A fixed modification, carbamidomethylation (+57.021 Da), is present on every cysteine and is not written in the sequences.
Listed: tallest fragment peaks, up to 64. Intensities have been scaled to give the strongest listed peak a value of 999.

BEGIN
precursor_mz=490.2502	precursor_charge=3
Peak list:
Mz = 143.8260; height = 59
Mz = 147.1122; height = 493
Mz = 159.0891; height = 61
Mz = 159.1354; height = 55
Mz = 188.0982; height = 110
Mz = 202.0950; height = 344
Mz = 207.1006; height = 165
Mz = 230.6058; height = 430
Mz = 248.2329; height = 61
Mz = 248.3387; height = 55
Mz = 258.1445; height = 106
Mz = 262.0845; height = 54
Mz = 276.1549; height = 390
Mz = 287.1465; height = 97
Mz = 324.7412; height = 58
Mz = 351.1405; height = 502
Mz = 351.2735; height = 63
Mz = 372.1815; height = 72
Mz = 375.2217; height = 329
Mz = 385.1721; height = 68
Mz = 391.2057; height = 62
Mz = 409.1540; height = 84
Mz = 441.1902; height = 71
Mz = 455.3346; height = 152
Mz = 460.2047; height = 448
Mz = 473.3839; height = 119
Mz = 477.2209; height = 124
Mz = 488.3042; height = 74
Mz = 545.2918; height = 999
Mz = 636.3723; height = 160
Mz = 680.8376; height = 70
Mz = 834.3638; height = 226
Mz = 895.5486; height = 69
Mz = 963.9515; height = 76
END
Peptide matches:
1. HQHGITCFLVEK	firm
Modified residues: only the fixed ones
Elemental formula: C65H101N19O18S
Theoretical neutral mass: 1467.7293 Da
From protein: Isovaleryl-CoA dehydrogenase, mitochondrial (ivd-1, G5EEH6)
Location: 213-224
Taxon: Caenorhabditis elegans
Precursor neutral mass: 1467.729 Da
Order taken from the database: H1-H3, T6-C7
Ions assigned: 147.1122 is y1; 276.1549 is y2; 375.2217 is y3; 488.3042 is y4; 202.0950 is b3(2+); 460.2047 is b4; 230.6058 is b4(2+); 287.1465 is b5(2+); 834.3638 is b7; 258.1445 is y2-H2O; 385.1721 is b3-H2O; 262.0845 is internal TC; 409.1540 is internal TCF

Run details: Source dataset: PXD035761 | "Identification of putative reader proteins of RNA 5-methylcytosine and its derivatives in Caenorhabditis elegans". The sample was taken from Caenorhabditis elegans. Digestion: trypsin. The instrument was Q Exactive. The peak lists were processed by MaxQuant, which moves fragments of known charge to their 1+ m/z.